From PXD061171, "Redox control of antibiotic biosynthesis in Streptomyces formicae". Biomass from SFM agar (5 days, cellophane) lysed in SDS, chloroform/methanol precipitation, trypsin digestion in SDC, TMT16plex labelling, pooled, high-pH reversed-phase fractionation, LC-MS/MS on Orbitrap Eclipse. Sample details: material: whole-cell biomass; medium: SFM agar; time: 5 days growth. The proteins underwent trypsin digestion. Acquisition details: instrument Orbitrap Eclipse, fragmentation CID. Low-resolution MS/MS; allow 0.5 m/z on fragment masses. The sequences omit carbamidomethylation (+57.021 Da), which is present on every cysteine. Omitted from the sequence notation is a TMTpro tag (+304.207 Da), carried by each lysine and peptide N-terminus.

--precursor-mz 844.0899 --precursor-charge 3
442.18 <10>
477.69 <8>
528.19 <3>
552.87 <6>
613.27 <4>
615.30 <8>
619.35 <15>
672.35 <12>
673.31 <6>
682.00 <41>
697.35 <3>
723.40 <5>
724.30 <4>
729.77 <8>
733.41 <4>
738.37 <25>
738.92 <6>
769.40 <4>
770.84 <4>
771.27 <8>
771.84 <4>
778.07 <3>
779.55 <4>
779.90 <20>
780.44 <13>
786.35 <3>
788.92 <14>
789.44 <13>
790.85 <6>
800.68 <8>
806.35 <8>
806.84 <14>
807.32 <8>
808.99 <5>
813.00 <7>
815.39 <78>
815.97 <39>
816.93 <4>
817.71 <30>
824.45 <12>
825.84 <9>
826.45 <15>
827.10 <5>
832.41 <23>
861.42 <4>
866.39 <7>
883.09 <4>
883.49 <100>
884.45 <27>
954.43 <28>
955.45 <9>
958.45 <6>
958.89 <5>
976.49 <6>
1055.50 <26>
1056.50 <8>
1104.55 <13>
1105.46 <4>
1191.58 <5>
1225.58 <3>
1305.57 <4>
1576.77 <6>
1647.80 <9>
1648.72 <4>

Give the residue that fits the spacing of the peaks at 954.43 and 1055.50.
Delta = 101.07; match: threonine (T) (residue mass 101.05).

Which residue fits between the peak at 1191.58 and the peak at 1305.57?
Between the peaks lies a gap of 113.99, matching asparagine (N), for which the residue mass is 114.04.

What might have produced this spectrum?
GSAVNQDGASNGLTAPNGPSQQR
Probability: 0.99

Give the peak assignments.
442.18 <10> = y8²⁺
477.69 <8> = y9²⁺
528.19 <3> = unassigned
552.87 <6> = unassigned
613.27 <4> = y12²⁺
615.30 <8> = y5
619.35 <15> = b4
672.35 <12> = y6
673.31 <6> = y6+i
682.00 <41> = b12²⁺
697.35 <3> = unassigned
723.40 <5> = unassigned
724.30 <4> = unassigned
729.77 <8> = unassigned
733.41 <4> = b5
738.37 <25> = b13²⁺
738.92 <6> = unassigned
769.40 <4> = unassigned
770.84 <4> = unassigned
771.27 <8> = unassigned
771.84 <4> = unassigned
778.07 <3> = y16²⁺
779.55 <4> = unassigned
779.90 <20> = b14-H2O²⁺
780.44 <13> = unassigned
786.35 <3> = y7
788.92 <14> = b14²⁺
789.44 <13> = unassigned
790.85 <6> = unassigned
800.68 <8> = unassigned
806.35 <8> = unassigned
806.84 <14> = unassigned
807.32 <8> = unassigned
808.99 <5> = unassigned
813.00 <7> = unassigned
815.39 <78> = b15-H2O²⁺
815.97 <39> = unassigned
816.93 <4> = unassigned
817.71 <30> = unassigned
824.45 <12> = b15²⁺
825.84 <9> = unassigned
826.45 <15> = y17-H2O²⁺
827.10 <5> = unassigned
832.41 <23> = unassigned
861.42 <4> = b6
866.39 <7> = y8-NH3
883.09 <4> = unassigned
883.49 <100> = y8
884.45 <27> = y8+i
954.43 <28> = y9
955.45 <9> = y9+i
958.45 <6> = unassigned
958.89 <5> = unassigned
976.49 <6> = b7
1055.50 <26> = y10
1056.50 <8> = y10+i
1104.55 <13> = b9
1105.46 <4> = b9+i
1191.58 <5> = b10
1225.58 <3> = y12
1305.57 <4> = b11
1576.77 <6> = b14
1647.80 <9> = b15
1648.72 <4> = b15+i